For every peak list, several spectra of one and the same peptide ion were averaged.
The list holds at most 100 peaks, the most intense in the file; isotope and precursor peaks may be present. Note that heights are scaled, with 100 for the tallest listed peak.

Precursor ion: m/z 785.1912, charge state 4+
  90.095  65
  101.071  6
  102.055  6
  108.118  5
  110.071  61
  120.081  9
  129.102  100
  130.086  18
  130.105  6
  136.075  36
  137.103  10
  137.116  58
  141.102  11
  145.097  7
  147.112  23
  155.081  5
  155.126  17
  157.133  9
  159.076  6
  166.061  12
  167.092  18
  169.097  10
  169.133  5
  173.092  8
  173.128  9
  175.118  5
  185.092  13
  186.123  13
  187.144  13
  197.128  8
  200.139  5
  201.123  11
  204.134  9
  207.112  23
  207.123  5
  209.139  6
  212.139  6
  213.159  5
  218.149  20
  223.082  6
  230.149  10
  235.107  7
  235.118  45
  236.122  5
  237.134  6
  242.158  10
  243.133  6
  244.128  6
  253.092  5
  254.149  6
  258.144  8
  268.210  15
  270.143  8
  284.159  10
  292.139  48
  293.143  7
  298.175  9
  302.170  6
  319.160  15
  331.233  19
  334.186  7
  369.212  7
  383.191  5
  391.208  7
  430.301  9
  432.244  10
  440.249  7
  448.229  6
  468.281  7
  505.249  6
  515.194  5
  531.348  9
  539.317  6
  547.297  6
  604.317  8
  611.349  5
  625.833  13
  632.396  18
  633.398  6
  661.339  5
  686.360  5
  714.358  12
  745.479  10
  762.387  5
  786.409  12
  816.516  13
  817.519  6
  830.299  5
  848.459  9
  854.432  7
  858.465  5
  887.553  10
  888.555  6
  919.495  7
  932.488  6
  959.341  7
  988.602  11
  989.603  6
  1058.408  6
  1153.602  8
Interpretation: TKPHVNVGTIGH[+57.0215]VDHGKTTLTAAITTVLAK
Match probability: 0.20
Alternatives: TKPH[+57.0215]VNVGTIGHVDHGKTTLTAAITTVLAK (0.20); TKPHVNVGTIGHVDH[+57.0215]GKTTLTAAITTVLAK (0.20); TKPHVNVGTIGHVDHGK[+57.0215]TTLTAAITTVLAK (0.15)
Localization is not certain.
What each peak is, taking the likeliest candidate:
- 129.102: y1-H2O
- 110.071: immonium H
- 147.112: y1
- 218.149: y2
- 331.233: y3
- 130.086: y1-NH3
- 632.396: y6
- 816.516: y8
- 988.602: y10
- 201.123: y2-NH3
- 230.149: b2
- 745.479: y7
- 284.159: internal-TTV-H2O
- 887.553: y9
- 430.301: y4
- 531.348: y5
- 604.317: internal-PHVNVG
- 258.144: internal-VGT
- 334.186: internal-PHV
- 448.229: internal-PHVN
- 633.398: y6 M+1
- 130.105: y1-H2O M+1
- 212.139: b2-H2O
- 302.170: internal-TTV
- 817.519: y8 M+1
- 244.128: internal-TAA
- 989.603: y10 M+1
- 547.297: internal-PHVNV
- 888.555: y9 M+1
- 200.139: y2-H2O

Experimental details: The sample is from Escherichia coli. For these spectra the fragmentation method was HCD.